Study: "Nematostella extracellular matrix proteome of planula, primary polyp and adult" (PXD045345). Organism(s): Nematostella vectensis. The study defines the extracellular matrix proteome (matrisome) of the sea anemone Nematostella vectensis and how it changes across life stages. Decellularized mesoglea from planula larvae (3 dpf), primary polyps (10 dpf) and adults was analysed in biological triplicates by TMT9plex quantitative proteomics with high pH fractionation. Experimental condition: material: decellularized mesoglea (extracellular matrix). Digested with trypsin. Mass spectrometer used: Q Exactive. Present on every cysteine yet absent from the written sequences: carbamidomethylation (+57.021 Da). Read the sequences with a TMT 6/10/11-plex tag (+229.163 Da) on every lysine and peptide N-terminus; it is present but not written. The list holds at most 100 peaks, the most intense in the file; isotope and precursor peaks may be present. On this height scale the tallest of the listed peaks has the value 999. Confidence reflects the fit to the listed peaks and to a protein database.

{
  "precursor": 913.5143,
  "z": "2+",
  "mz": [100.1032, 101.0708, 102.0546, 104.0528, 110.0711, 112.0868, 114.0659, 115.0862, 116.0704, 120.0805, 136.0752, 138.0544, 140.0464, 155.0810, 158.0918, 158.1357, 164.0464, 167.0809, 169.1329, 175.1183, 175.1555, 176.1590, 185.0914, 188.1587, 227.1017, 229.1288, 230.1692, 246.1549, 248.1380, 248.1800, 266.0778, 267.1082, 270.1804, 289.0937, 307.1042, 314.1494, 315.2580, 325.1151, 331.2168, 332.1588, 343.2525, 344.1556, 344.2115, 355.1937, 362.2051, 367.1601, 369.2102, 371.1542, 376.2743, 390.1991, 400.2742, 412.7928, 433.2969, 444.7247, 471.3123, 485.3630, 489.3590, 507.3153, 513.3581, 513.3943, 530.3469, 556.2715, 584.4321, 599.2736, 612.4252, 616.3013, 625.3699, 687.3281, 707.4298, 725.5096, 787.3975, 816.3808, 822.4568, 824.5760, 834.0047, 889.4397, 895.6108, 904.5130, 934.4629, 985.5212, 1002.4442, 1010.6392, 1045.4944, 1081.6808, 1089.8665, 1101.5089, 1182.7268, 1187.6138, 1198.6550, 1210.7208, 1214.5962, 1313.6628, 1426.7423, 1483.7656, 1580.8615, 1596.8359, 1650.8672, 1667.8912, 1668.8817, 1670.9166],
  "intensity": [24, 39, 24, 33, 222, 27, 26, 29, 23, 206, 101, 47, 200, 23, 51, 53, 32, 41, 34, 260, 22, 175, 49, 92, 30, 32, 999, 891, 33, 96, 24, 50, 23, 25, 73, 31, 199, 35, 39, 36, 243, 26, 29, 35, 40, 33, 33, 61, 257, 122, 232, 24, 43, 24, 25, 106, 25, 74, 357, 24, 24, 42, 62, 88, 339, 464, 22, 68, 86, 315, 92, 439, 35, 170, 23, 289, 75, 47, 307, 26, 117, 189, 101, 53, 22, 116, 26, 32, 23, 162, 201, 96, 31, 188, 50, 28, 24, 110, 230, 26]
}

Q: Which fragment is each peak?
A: y1+ (175.1183), y2+ (246.1549), y6+ (616.3013), y8+ (816.3808), y10+ (1002.4442), y11+ (1101.5089), y12+ (1214.5962), y13+ (1313.6628), y14+ (1426.7423), y15+ (1483.7656), b1+ (343.2525), b2+ (400.2742), b3+ (513.3581), b4+ (612.4252), b5+ (725.5096), b6+ (824.5760), b7+ (895.6108), b8+ (1010.6392), b9+ (1081.6808), b10+ (1210.7208), b14+ (1580.8615), y1-NH3+ (158.0918), y2-NH3+ (229.1288), y3-NH3+ (344.1556), y6-NH3+ (599.2736), a1+ (315.2580), a3+ (485.3630), a4+ (584.4321), a10+ (1182.7268), prec-H2O++ (904.5130), int PG (155.0810), int EP (227.1017), int GLV (270.1804), int PGTD (371.1542), Imm-E (102.0546), Imm-R-NH3 (112.0868), tag ion (230.1692)

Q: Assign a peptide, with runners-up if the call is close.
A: IGLVLVADAEPGTDAR - 0.99

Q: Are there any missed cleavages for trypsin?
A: Missed cleavages: none.